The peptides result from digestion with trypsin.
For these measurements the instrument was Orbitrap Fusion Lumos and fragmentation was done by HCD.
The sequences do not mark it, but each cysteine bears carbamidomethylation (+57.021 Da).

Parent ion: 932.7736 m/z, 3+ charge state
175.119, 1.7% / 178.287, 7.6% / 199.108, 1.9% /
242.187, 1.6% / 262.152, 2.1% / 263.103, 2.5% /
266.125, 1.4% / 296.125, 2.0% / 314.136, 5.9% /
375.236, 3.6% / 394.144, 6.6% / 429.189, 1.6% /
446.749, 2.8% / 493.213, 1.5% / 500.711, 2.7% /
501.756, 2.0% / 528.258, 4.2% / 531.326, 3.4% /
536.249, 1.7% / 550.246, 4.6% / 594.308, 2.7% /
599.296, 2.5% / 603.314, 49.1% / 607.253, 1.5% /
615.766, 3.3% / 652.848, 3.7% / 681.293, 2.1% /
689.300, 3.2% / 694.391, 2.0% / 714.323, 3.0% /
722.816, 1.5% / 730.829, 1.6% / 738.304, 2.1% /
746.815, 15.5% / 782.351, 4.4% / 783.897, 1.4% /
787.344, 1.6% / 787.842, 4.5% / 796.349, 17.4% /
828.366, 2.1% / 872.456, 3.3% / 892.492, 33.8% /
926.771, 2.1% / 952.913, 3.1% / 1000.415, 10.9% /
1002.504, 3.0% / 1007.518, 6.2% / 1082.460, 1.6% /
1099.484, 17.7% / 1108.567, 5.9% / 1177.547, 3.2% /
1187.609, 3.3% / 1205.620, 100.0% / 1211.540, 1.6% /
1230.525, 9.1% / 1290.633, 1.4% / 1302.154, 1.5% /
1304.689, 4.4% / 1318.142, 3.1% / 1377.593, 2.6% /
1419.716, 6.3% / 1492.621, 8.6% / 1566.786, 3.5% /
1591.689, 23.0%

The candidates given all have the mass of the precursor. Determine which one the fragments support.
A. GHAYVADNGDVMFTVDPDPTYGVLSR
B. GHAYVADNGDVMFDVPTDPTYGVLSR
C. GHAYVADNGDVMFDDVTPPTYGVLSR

Option B. Looking at matched b and y ions, we get 27 for A, 36 for B and 30 for C.

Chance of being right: 0.99
Peak identities: 1205.620 y11+ | 603.314 y11++ | 892.492 y8+ | 1591.689 b15+ | 1099.484 b11+ | 796.349 b15++ | 746.815 b14++ | 1000.415 b10+ | 1230.525 b12+ | 1492.621 b14+ | 394.144 internal MFD | 1419.716 y13+ | 1007.518 y9+ | 1108.567 y10+ | 314.136 internal PTD | 550.246 b11++ | 787.842 b15-NH3++ | 1304.689 y12+ | 528.258 b5+ | 652.848 y12++ | 375.236 y3+ | 1566.786 y14+ | 531.326 y5+ | 1187.609 y11-H2O+ | 615.766 b12++ | 689.300 b13++ | 952.913 b18++ | 714.323 b7+ | 446.749 y8++ | 500.711 b10++ | 594.308 y11-H2O++ | 1377.593 b13+ | 599.296 b6+ | 263.103 internal FD | 926.771 precursor-H2O+++ | 262.152 y2+ | 738.304 b14-NH3++ | 828.366 b8+ | 694.391 y6+ | 296.125 internal PTD-H2O | 199.108 internal PT | 175.119 y1+ | 429.189 b4+ | 1082.460 b11-NH3+ | 1211.540 b23++ | 787.344 b15-H2O++ | 607.253 b12-NH3++ | 493.213 internal DVMF | 266.125 b3+ | 783.897 y14++